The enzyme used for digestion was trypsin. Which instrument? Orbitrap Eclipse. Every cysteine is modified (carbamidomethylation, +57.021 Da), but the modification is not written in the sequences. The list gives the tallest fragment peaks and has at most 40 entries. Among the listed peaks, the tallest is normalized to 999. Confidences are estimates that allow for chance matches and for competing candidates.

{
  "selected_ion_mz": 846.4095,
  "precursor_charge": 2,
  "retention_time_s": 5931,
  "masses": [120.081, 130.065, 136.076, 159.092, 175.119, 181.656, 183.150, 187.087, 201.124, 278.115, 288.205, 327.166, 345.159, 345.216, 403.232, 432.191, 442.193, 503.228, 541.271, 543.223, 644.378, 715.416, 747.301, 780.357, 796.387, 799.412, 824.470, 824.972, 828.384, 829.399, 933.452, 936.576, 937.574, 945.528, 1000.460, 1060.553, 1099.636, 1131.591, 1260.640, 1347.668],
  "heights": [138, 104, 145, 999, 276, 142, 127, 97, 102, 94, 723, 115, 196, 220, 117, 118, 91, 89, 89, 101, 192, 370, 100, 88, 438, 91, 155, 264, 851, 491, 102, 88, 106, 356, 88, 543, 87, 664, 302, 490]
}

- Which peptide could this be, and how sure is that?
  TGWSEADVMAQIDLR
Match confidence: 99%
Competing matches: nothing close

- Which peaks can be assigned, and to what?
  175.119 → y1
288.205 → y2
403.232 → y3
644.378 → y5
715.416 → y6
945.528 → y8
1060.553 → y9
1131.591 → y10
1260.640 → y11
1347.668 → y12
345.159 → b3
432.191 → b4
747.301 → b7
543.223 → b5-H2O
159.092 → imm. W